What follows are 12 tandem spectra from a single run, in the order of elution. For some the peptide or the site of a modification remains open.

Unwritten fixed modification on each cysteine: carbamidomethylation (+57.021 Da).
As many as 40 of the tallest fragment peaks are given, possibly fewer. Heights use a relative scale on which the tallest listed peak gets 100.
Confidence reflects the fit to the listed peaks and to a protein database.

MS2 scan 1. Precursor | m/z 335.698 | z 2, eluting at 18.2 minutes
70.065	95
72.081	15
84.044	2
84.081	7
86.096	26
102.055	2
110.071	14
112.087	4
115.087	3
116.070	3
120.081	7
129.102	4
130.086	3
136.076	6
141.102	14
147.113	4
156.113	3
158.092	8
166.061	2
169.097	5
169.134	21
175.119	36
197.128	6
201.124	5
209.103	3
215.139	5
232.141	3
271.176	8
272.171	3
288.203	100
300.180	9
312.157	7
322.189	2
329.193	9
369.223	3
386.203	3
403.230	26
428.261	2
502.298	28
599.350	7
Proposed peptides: {"APVGAGAK": "98%"}
Cleavages seen: 4 of 7
Peak identities: 70.065 is P immonium | 502.298 is y6 | 403.230 is y5 | 169.134 is internal PV-CO | 72.081 is V immonium | 141.102 is a2 | 300.180 is y7^2+ | 599.350 is y7 | 84.081 is K-NH3 immonium | 197.128 is internal PV | 169.097 is b2 | 201.124 is y2-NH3 | 129.102 is y1-H2O | 147.113 is y1 | 386.203 is y5-NH3 | 130.086 is y1-NH3

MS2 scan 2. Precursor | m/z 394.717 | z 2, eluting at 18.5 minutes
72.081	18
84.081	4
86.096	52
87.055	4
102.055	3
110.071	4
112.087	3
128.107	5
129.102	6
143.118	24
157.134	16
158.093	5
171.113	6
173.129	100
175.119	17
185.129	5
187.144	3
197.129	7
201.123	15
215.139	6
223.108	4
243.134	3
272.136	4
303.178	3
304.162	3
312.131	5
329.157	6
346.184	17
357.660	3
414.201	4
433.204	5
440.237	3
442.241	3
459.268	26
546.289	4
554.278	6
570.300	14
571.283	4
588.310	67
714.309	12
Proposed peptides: {"SIELGNR": "99%"}
Cleavages seen: 4 of 6
Peak identities: 173.129 is a2 | 588.310 is y5 | 86.096 is L/I immonium | 459.268 is y4 | 143.118 is internal LG-CO | 346.184 is y3 | 175.119 is y1 | 201.123 is b2 | 570.300 is y5-H2O | 215.139 is internal IE-CO | 171.113 is internal LG | 329.157 is y3-NH3 | 158.093 is y1-NH3 | 87.055 is N immonium | 272.136 is y2-NH3 | 414.201 is internal ELGN | 571.283 is y5-NH3 | 112.087 is R-NH3 immonium | 102.055 is E immonium | 442.241 is y4-NH3 | 243.134 is internal IE

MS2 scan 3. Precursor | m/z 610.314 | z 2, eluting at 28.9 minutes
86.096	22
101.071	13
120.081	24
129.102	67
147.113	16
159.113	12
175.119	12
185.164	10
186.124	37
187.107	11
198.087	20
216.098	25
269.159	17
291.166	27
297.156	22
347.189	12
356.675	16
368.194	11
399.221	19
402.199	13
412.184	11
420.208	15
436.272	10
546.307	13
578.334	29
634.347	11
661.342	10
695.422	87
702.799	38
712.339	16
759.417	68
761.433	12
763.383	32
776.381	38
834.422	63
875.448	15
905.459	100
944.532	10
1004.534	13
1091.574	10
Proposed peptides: {"GASVAAETLESGK": "99%"}
Cleavages seen: 8 of 12
Peak identities: 905.459 is y9 | 129.102 is y1-H2O | 834.422 is y8 | 186.124 is y2-H2O | 763.383 is y7 | 291.166 is y3 | 216.098 is b3 | 297.156 is b4-H2O | 86.096 is L/I immonium | 198.087 is b3-H2O | 147.113 is y1 | 420.208 is y4 | 101.071 is a2 | 402.199 is y4-H2O | 1004.534 is y10 | 187.107 is y2-NH3 | 634.347 is y6 | 368.194 is b5-H2O

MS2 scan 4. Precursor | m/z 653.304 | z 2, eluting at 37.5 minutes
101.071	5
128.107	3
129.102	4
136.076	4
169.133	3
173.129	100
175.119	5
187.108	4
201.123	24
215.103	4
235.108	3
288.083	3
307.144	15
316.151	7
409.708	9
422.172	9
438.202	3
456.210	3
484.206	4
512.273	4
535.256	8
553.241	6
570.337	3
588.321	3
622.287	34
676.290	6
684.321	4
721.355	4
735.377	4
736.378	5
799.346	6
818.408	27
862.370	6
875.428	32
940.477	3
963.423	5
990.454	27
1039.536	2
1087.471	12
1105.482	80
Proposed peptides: {"TVDDGPVSLDCK": "99%"}
Cleavages seen: 9 of 11
Peak identities: 173.129 is a2 | 1105.482 is y10 | 622.287 is y5 | 875.428 is y8 | 818.408 is y7 | 990.454 is y9 | 201.123 is b2 | 307.144 is y2 | 1087.471 is y10-H2O | 409.708 is y7^2+ | 422.172 is y3 | 535.256 is y4 | 316.151 is b3 | 553.241 is y10^2+ | 187.108 is internal VS | 129.102 is y1-H2O | 684.321 is b7 | 215.103 is internal VD | 721.355 is y6 | 512.273 is internal PVSLD | 288.083 is internal DDG

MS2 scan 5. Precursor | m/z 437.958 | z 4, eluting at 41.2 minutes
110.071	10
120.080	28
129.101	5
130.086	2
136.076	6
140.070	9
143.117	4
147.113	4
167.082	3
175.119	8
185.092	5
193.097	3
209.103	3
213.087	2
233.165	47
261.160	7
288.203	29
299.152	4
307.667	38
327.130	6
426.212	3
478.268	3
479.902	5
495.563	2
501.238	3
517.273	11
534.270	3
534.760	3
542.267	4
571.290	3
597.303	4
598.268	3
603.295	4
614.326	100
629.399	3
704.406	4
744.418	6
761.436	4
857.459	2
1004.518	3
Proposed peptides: {"ETNGAAHFLEHM[+15.9949]TFK": "90%"}
Cleavages seen: 5 of 14
Peak identities: 120.080 is F immonium | 110.071 is H immonium | 327.130 is b3-H2O | 129.101 is y1-H2O | 147.113 is y1 | 603.295 is y9^2+ | 542.267 is y4 | 1004.518 is y8-CH4SO | 426.212 is y10^3+ | 534.760 is y8^2+ | 478.268 is y4-CH4SO | 130.086 is y1-NH3 | 213.087 is b2-H2O | 857.459 is y7-CH4SO

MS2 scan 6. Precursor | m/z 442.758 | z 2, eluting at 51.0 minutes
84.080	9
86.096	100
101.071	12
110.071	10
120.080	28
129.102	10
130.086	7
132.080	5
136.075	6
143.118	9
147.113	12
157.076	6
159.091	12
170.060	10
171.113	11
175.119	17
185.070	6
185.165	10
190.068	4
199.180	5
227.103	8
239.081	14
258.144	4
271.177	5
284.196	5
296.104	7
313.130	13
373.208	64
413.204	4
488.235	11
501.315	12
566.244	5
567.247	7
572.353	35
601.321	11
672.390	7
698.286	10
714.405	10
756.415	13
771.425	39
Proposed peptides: {"LGLLDPEK": "99%"}
Cleavages seen: 6 of 7
Peak identities: 86.096 is L/I immonium | 373.208 is y3 | 771.425 is y7 | 147.113 is y1 | 488.235 is y4 | 601.321 is y5 | 171.113 is b2 | 714.405 is y6 | 129.102 is y1-H2O | 143.118 is a2 | 84.080 is K-NH3 immonium | 227.103 is internal PE | 130.086 is y1-NH3 | 284.196 is b3 | 258.144 is y2-H2O

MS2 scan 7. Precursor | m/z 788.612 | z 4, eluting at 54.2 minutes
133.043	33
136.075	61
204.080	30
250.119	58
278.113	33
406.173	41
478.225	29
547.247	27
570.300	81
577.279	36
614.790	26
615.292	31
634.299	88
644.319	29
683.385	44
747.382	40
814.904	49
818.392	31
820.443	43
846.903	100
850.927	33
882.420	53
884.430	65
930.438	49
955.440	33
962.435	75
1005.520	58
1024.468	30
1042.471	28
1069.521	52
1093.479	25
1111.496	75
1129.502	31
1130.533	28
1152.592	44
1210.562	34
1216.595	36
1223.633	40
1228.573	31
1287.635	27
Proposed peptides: {"NYQVHQNASSVCAGGYQAFGQHLGPTM[+15.9949]GR": "99%"}
Cleavages seen: 15 of 28
Peak identities: 846.903 is y16^2+ | 634.299 is y6 | 570.300 is y6-CH4SO | 962.435 is y18^2+ | 1111.496 is b10-H2O | 136.075 is Y immonium | 250.119 is a2 | 1005.520 is y10-CH4SO | 882.420 is y17^2+ | 1069.521 is y10 | 814.904 is y16-CH4SO^2+ | 930.438 is y18-CH4SO^2+ | 683.385 is y7-CH4SO | 1152.592 is y11-CH4SO | 820.443 is y8-CH4SO | 406.173 is b3 | 1223.633 is y12-CH4SO | 747.382 is y7 | 577.279 is y5 | 1216.595 is y11 | 1210.562 is b11-H2O | 278.113 is b2 | 955.440 is b8 | 133.043 is C(cam) immonium | 1228.573 is b11 | 1129.502 is b10 | 615.292 is b11^2+ M+1 | 818.392 is y15^2+ | 1024.468 is b9-H2O | 644.319 is y12^2+ | 478.225 is b8^2+ | 1042.471 is b9 | 1287.635 is y12 | 614.790 is b11^2+

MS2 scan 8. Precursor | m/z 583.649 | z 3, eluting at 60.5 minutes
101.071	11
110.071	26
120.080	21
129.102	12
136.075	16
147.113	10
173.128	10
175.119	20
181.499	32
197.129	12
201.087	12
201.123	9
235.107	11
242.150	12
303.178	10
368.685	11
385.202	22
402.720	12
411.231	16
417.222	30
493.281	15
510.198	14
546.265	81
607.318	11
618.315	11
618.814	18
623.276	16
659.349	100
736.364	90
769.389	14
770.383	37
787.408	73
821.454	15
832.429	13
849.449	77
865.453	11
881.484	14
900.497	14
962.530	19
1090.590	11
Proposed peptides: {"LIHENELLQIENQR": "99%"}
Cleavages seen: 10 of 13
Peak identities: 659.349 is y5 | 736.364 is b6 | 546.265 is y4 | 849.449 is b7 | 787.408 is y6 | 770.383 is y6-NH3 | 417.222 is y3 | 110.071 is H immonium | 385.202 is y6-H2O^2+ | 175.119 is y1 | 962.530 is b8 | 493.281 is b4 | 821.454 is a7 | 900.497 is y7 | 769.389 is y6-H2O | 510.198 is internal HENE | 832.429 is b7-NH3 | 242.150 is internal LQ | 368.685 is b6^2+ | 101.071 is Q immonium | 1090.590 is b9 | 607.318 is b5 | 303.178 is y2

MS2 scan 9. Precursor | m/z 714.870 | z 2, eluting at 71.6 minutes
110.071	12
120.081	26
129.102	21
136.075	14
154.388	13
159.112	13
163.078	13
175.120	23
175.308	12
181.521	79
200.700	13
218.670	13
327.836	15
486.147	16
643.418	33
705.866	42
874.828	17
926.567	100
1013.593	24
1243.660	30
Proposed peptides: {"QGDDSPSVLLLER": "90%"}
Cleavages seen: 5 of 12
Peak identities: 926.567 is y8 | 705.866 is p-H2O^2+ | 643.418 is y5 | 1243.660 is y11 | 1013.593 is y9 | 175.120 is y1 | 486.147 is b5-NH3

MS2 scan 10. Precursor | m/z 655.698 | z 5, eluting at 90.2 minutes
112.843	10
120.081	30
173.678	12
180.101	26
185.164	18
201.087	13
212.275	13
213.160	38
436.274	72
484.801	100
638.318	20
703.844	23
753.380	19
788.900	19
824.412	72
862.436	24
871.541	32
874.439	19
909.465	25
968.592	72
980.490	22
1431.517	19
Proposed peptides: {"TQM[+15.9949]AMMEMGTEAEAVAAVMYLHNHELHGR": "35%", "TQMAM[+15.9949]MEMGTEAEAVAAVMYLHNHELHGR": "20%", "TQMAMM[+15.9949]EMGTEAEAVAAVMYLHNHELHGR": "20%", "TQMAMMEM[+15.9949]GTEAEAVAAVMYLHNHELHGR": "20%"}
Too few site-determining ions to place the modification firmly.
Peak identities for the leading candidate: 824.412 is y14^2+ | 909.465 is y16^2+ | 862.436 is y7 | 703.844 is y11^2+ | 638.318 is y10^2+ | 788.900 is y13^2+ | 753.380 is y12^2+

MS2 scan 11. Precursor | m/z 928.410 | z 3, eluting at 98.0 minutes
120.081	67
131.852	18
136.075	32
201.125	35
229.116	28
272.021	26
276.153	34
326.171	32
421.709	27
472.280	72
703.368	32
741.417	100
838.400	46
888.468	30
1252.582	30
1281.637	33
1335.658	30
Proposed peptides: {"EVAYCDSLM[+15.9949]EGLFGCFM[+15.9949]PATPVEK": "60%"}
Peak identities: 741.417 is y7 | 472.280 is y4 | 120.081 is F immonium | 201.125 is a2 | 276.153 is y2 | 326.171 is internal PVE | 136.075 is Y immonium | 1252.582 is y11 | 229.116 is b2

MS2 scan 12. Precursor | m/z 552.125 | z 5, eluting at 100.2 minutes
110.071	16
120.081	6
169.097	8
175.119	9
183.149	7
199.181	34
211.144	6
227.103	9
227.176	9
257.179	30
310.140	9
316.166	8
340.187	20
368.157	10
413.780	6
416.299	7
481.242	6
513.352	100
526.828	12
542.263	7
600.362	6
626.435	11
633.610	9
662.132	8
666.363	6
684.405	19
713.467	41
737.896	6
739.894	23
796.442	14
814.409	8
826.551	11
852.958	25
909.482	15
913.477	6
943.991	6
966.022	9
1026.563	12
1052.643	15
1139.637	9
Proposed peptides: {"LLTEHLGYLVLHPAFPEISLPIKR": "90%"}
Cleavages seen: 11 of 23
Peak identities: 513.352 is y4 | 713.467 is y6 | 199.181 is a2 | 257.179 is y4^2+ | 340.187 is internal PEI | 684.405 is y12^2+ | 110.071 is H immonium | 909.482 is b8-H2O | 1052.643 is y9 | 526.828 is y9^2+ | 626.435 is y5 | 826.551 is y7 | 368.157 is internal TEH | 227.176 is b2 | 175.119 is y1 | 1139.637 is b10 | 966.022 is b17^2+ | 227.103 is internal PE | 316.166 is internal PAF | 169.097 is internal PA | 183.149 is internal LP-CO | 416.299 is y3 | 542.263 is internal PAFPE | 120.081 is F immonium | 211.144 is internal LP | 413.780 is y7^2+ | 481.242 is internal LTEH | 600.362 is y10^2+

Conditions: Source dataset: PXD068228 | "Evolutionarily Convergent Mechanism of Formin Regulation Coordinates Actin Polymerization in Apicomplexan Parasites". Taxon: Toxoplasma gondii ME49. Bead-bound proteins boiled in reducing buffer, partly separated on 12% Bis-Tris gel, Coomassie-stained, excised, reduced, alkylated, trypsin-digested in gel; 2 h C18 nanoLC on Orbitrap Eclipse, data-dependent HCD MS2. The sample: strain: ME49; extract: in-gel tryptic digest. Protein cleavage by trypsin. Acquired on Orbitrap Eclipse.